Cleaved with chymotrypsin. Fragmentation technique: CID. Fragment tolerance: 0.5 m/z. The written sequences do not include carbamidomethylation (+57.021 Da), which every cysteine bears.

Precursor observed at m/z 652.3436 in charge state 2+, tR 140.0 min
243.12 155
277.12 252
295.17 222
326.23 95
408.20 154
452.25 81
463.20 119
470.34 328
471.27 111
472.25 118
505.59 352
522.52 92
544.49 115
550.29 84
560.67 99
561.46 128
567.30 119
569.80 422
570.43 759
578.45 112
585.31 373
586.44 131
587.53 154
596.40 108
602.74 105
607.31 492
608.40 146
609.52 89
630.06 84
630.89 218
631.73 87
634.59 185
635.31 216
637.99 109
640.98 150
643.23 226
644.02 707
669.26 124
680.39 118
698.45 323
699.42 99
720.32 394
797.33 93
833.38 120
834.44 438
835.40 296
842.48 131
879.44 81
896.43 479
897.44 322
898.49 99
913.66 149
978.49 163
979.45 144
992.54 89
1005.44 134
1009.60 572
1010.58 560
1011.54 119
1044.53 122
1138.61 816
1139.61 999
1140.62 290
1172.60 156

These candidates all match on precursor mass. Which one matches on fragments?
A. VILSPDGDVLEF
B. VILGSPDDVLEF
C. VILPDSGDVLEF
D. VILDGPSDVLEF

Candidate B.

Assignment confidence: high
Assigned peaks: y2+ at 295.17, y3+ at 408.20, y7+ at 834.44, y9+ at 978.49, b3+ at 326.23, b5+ at 470.34, b6+ at 567.30, b8+ at 797.33, b9+ at 896.43, b10+ at 1009.60, b11+ at 1138.61, y2-H2O+ at 277.12, b5-H2O+ at 452.25, parent-H2O++ at 643.23, b5+ 13C at 471.27, y7+ 13C at 835.40, b9+ 13C at 897.44